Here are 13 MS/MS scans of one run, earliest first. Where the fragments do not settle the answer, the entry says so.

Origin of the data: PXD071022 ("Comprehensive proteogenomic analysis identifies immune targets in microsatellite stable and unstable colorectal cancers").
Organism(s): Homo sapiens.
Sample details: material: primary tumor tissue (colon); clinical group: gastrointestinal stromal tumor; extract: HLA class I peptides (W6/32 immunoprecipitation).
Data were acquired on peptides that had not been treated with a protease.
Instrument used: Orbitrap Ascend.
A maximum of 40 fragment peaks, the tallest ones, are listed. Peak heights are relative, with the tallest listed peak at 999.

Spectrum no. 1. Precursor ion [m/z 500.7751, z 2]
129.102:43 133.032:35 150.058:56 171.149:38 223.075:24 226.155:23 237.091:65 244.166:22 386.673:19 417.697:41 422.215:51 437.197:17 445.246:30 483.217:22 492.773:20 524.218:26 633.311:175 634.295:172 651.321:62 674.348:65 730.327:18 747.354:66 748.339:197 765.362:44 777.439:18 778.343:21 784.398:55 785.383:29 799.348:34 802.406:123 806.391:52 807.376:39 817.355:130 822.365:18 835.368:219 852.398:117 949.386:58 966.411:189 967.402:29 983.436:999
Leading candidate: VVQSAAPGSKG (75%) or VVQSSPVER (10%)
Marked peaks, assuming the first:
129.102 43 none
133.032 35 none
150.058 56 none
171.149 38 a2
223.075 24 none
226.155 23 none
237.091 65 none
244.166 22 none
386.673 19 none
417.697 41 none
422.215 51 none
437.197 17 none
445.246 30 y5
483.217 22 none
492.773 20 none
524.218 26 none
633.311 175 none
634.295 172 none
651.321 62 none
674.348 65 y8
730.327 18 none
747.354 66 none
748.339 197 none
765.362 44 none
777.439 18 none
778.343 21 none
784.398 55 y9-H2O
785.383 29 y9-NH3
799.348 34 none
802.406 123 y9
806.391 52 none
807.376 39 none
817.355 130 none
822.365 18 none
835.368 219 none
852.398 117 none
949.386 58 none
966.411 189 none
967.402 29 none
983.436 999 none

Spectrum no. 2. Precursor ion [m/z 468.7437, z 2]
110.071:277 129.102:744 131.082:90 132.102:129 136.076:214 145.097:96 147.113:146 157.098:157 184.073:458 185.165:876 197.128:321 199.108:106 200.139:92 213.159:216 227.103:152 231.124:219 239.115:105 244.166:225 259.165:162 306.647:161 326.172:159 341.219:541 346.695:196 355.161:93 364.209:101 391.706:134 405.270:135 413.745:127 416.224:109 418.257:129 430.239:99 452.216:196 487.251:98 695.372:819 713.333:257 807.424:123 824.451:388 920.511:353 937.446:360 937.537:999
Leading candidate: no peptide assigned

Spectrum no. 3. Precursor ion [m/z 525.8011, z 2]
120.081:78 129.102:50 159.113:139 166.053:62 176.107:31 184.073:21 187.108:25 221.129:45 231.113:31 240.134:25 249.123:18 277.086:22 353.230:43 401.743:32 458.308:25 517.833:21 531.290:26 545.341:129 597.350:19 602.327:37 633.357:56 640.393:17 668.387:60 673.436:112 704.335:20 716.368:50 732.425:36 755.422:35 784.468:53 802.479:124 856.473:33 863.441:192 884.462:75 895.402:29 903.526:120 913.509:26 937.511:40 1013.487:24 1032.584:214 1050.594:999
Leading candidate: unassigned
Part of the spectrum fits: RPVPFASEM[+15.9949] [z=2] - 166.053 is y1, 353.230 is b3, 597.350 is b5, 668.387 is b6, 755.422 is b7, 884.462 is b8

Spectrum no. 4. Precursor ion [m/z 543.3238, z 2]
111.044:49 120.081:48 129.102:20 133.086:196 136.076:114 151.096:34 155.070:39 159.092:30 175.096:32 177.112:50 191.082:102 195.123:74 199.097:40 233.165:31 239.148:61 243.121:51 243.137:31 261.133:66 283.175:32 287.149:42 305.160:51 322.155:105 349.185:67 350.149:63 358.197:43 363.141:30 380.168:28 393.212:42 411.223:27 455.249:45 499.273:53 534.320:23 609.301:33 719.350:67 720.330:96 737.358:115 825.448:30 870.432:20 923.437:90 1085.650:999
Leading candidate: no peptide assigned

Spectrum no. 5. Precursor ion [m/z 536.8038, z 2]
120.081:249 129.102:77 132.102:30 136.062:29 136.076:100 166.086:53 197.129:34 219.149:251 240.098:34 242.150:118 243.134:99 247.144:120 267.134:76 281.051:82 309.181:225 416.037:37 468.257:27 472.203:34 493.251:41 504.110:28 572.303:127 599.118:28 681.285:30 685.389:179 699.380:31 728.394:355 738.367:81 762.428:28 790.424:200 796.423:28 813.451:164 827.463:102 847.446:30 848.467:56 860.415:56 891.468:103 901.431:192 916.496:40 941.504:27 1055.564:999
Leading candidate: KQTDVLQQL (90%)
Mods: none
Chemical formula: C46H81N13O16
Mass error: +0.6 ppm
Explained intensity: 17%
Protein: Cytoplasmic dynein 1 heavy chain 1 (DYNC1H1, Q14204)
Marked peaks:
120.081 249 none
129.102 77 none
132.102 30 y1
136.062 29 none
136.076 100 none
166.086 53 none
197.129 34 none
219.149 251 none
240.098 34 none
242.150 118 y2-H2O
243.134 99 y2-NH3
247.144 120 none
267.134 76 none
281.051 82 none
309.181 225 none
416.037 37 none
468.257 27 none
472.203 34 none
493.251 41 none
504.110 28 none
572.303 127 b5
599.118 28 none
681.285 30 none
685.389 179 b6
699.380 31 none
728.394 355 none
738.367 81 none
762.428 28 none
790.424 200 none
796.423 28 b7-NH3
813.451 164 b7
827.463 102 none
847.446 30 none
848.467 56 none
860.415 56 none
891.468 103 none
901.431 192 none
916.496 40 none
941.504 27 b8
1055.564 999 none

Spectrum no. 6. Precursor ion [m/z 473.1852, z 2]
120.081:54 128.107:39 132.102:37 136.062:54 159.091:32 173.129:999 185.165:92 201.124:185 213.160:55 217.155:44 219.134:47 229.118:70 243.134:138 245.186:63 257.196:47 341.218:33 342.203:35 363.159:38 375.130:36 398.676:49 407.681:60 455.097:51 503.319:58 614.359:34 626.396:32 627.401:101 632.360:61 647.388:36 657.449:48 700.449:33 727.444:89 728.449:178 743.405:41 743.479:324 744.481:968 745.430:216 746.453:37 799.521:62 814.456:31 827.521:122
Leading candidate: unassigned

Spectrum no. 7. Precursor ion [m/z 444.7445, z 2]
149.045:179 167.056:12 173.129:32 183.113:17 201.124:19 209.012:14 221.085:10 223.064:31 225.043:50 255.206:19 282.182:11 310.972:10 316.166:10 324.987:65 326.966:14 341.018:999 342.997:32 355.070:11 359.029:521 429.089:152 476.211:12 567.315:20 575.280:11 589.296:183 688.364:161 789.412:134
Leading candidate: no peptide assigned

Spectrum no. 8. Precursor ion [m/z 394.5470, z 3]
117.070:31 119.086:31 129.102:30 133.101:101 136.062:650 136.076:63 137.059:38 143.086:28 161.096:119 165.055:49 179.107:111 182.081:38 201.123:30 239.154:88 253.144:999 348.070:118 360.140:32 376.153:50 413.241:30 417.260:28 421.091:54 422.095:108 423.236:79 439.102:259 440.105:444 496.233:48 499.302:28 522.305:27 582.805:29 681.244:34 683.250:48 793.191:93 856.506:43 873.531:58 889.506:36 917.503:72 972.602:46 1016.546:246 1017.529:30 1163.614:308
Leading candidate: QPMRFVTRF (90%)
Mods: none
Chemical formula: C54H84N16O12S
Mass error: +1.4 ppm
Explained intensity: 30%
Protein: Disheveled-associated activator of morphogenesis 2 (DAAM2, Q86T65)
Marked peaks:
117.070 31 none
119.086 31 none
129.102 30 none
133.101 101 none
136.062 650 none
136.076 63 none
137.059 38 none
143.086 28 none
161.096 119 none
165.055 49 none
179.107 111 none
182.081 38 none
201.123 30 none
239.154 88 none
253.144 999 y4-NH3^2
348.070 118 none
360.140 32 none
376.153 50 none
413.241 30 y6^2
417.260 28 none
421.091 54 none
422.095 108 none
423.236 79 y3
439.102 259 none
440.105 444 none
496.233 48 b4-NH3
499.302 28 none
522.305 27 y4
582.805 29 none
681.244 34 none
683.250 48 none
793.191 93 none
856.506 43 none
873.531 58 none
889.506 36 none
917.503 72 none
972.602 46 none
1016.546 246 b8
1017.529 30 none
1163.614 308 none

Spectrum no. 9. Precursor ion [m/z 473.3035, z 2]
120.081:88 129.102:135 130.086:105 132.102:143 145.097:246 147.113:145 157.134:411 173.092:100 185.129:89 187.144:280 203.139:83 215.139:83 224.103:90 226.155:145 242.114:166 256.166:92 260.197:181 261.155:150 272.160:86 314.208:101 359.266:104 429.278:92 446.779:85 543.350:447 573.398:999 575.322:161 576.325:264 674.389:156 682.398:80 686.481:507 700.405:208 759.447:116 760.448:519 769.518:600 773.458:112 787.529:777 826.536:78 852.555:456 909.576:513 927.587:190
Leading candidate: GTTITLVLK (99%)
Mods: none
Chemical formula: C43H80N10O13
Mass error: +1.9 ppm
Explained intensity: 41%
Protein: Endoplasmin (HSP90B1, P14625)
Marked peaks:
120.081 88 none
129.102 135 y1-H2O
130.086 105 y1-NH3
132.102 143 none
145.097 246 none
147.113 145 y1
157.134 411 none
173.092 100 none
185.129 89 none
187.144 280 none
203.139 83 none
215.139 83 none
224.103 90 none
226.155 145 none
242.114 166 b3-H2O
256.166 92 none
260.197 181 y2
261.155 150 none
272.160 86 none
314.208 101 int TLV
359.266 104 y3
429.278 92 none
446.779 85 none
543.350 447 none
573.398 999 y5
575.322 161 none
576.325 264 none
674.389 156 none
682.398 80 none
686.481 507 y6
700.405 208 none
759.447 116 none
760.448 519 none
769.518 600 y7-H2O
773.458 112 none
787.529 777 y7
826.536 78 none
852.555 456 none
909.576 513 none
927.587 190 none

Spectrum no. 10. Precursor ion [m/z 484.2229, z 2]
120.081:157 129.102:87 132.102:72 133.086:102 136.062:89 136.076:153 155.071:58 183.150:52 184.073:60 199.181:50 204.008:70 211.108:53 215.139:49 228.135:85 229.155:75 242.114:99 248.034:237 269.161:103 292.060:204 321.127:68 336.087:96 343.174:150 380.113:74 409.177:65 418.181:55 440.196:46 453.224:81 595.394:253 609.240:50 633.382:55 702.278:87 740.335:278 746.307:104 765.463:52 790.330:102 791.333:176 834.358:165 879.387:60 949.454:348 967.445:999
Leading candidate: unknown

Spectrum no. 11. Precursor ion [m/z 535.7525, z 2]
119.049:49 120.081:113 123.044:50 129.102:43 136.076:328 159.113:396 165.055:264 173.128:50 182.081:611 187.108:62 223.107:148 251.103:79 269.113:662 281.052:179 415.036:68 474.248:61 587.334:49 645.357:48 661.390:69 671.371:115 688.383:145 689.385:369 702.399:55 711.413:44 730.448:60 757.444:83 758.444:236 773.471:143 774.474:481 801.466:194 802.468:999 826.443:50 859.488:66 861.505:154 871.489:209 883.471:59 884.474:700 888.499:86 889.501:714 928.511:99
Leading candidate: none found
Part of the spectrum fits: SVMRLTISY [z=2] - 182.081 is y1, 187.108 is b2, 269.113 is y2, 474.248 is b4, 587.334 is b5, 688.383 is b6, 801.466 is b7, 883.471 is y7, 888.499 is b8

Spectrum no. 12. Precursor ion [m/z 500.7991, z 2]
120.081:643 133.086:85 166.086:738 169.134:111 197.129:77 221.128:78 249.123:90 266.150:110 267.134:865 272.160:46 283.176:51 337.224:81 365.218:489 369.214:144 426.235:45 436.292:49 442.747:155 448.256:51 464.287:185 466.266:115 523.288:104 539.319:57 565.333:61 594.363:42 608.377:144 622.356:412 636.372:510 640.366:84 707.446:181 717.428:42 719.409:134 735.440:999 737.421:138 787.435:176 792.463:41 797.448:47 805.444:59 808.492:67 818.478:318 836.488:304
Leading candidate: unknown
Part of the spectrum fits: VPPAVTGITF [z=2] - 166.086 is y1, 197.129 is b2, 267.134 is y2, 365.218 is b4, 464.287 is b5, 565.333 is b6, 622.356 is b7, 735.440 is b8, 805.444 is y8, 836.488 is b9

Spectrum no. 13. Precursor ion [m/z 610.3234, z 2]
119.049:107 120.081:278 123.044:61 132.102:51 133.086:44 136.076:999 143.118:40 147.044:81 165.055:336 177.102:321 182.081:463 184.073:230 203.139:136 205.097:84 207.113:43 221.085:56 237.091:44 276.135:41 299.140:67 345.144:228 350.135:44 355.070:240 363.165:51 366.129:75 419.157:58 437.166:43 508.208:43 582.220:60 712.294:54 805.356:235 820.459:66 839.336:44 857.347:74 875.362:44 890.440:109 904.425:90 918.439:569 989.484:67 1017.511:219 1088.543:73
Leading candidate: APDKDFMIVAL (90%)
Mods: none
Chemical formula: C56H90N12O16S
Mass error: +0.3 ppm
Explained intensity: 28%
Marked peaks:
119.049 107 none
120.081 278 immonium F
123.044 61 none
132.102 51 y1
133.086 44 none
136.076 999 none
143.118 40 none
147.044 81 none
165.055 336 none
177.102 321 none
182.081 463 none
184.073 230 none
203.139 136 y2
205.097 84 none
207.113 43 none
221.085 56 none
237.091 44 none
276.135 41 none
299.140 67 none
345.144 228 none
350.135 44 none
355.070 240 none
363.165 51 none
366.129 75 none
419.157 58 none
437.166 43 none
508.208 43 none
582.220 60 none
712.294 54 none
805.356 235 b7
820.459 66 none
839.336 44 none
857.347 74 none
875.362 44 none
890.440 109 a8
904.425 90 none
918.439 569 b8
989.484 67 none
1017.511 219 b9
1088.543 73 b10
Likely interfering peptide: GFASFSDYYY [z=2] - 182.081 is y1, 205.097 is b2, 276.135 is b3, 345.144 is y2, 363.165 is b4, 508.208 is y3, 712.294 is b7, 875.362 is b8